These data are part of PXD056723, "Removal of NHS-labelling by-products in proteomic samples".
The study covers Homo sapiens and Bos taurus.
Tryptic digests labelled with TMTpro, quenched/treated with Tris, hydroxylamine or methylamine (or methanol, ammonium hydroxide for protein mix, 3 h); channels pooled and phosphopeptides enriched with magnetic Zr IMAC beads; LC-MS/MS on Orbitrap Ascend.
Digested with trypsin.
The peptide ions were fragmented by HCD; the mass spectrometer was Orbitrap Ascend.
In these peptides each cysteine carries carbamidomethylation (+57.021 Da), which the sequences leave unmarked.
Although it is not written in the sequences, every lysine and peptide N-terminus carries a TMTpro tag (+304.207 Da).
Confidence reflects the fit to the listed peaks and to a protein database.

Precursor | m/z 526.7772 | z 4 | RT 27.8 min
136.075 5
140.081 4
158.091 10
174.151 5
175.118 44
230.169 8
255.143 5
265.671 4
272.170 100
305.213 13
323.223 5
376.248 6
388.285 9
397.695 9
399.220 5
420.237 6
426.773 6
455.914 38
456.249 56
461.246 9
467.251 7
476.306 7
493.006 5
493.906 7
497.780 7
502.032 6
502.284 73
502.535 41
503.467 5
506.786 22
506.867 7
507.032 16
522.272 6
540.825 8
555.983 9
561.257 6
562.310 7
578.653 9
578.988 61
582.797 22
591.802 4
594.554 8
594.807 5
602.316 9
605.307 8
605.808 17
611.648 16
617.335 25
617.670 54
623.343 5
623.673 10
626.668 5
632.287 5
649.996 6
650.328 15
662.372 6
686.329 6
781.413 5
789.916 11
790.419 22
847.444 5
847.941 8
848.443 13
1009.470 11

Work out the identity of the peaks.
y1 +R (175.118), y2 +P (272.170), b1 +D (420.237), b2++ +K (426.773), b3++ +V (476.306), b4++ +E (540.825), b6++ +EN (662.372), b9+++ +SVR (555.983), b10+++ +S(ph) (611.648), y1-NH3 (158.091), y2-NH3 (255.143), y7-H3PO4++ (399.220), parent-H3PO4++++ (502.284), parent-H2O++++ (522.272), whole tag (305.213), parent-H3PO4++++ isotope (502.535)

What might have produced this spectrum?
DKVEENSVRS(ph)PR - good; alternatively DKVEENS(ph)VRSPR - speculative

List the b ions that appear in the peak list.
b1, b2, b3, b4, b6, b9 and b10.